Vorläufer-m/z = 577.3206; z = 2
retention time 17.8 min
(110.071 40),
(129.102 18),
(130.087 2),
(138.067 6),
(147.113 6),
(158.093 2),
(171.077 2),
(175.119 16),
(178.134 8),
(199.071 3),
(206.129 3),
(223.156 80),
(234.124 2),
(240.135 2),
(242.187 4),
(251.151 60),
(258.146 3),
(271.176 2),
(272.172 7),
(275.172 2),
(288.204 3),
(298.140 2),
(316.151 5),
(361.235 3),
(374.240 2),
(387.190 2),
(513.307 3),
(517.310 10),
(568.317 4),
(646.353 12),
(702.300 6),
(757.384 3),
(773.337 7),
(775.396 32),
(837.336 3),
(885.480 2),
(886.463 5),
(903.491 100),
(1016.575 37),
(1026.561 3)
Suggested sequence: HLKEETQLR [near certain, 99%]
Modified residues: none
Molecular formula: C49H84N16O16
Calculated monoisotopic mass: 1152.6251 Da
Intensity explained: 82%
Bond coverage: 7 of 8
Source protein: Protein RUFY3 (RUFY3, Q7L099)
Residues: 348-356
Organism: Homo sapiens
Precursor neutral mass: 1152.627 Da
Residues whose order the peaks leave open: T6-Q7
Annotation:
H immonium: 110.071
y1-NH3: 158.093
y1: 175.119
a2: 223.156
int. KE-H2O: 240.135
int. LK: 242.187
b2: 251.151
int. KE: 258.146
y2-NH3: 271.176
y2: 288.204
b3-H2O: 361.235
int. KEE: 387.190
y4: 517.310
precursor-H2O++: 568.317
y5: 646.353
y6-H2O: 757.384
y6: 775.396
y7-H2O: 885.480
y7-NH3: 886.463
y7: 903.491
y8: 1016.575

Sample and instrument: Sample organism: Homo sapiens. Conditions of this sample: clinical group: histologically normal; time: adult; material: frontal cortex; extract: SDS-PAGE gel protein fractionation; method: gel fractionation, LTQ Orbitrap Elite; fraction: 14. The protein sample was treated with trypsin for digestion. Precursors were fragmented using HCD.